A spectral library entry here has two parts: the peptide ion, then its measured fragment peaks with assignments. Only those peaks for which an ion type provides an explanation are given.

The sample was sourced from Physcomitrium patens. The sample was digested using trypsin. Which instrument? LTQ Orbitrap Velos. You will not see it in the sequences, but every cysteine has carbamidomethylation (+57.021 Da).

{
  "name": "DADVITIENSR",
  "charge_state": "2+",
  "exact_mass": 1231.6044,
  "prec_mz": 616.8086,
  "ions": {"175.118": [20, "y1"], "187.071": [17, "b2"], "262.150": [28, "y2"], "302.097": [162, "b3"], "376.193": [19, "y3"], "401.166": [74, "b4"], "488.206": [11, "y4-NH3"], "505.237": [76, "y4"], "597.285": [16, "b6-H2O"], "719.366": [916, "y6"], "832.450": [1000, "y7"], "931.517": [152, "y8"], "1046.545": [153, "y9"]}
}
Probability correct: 0.99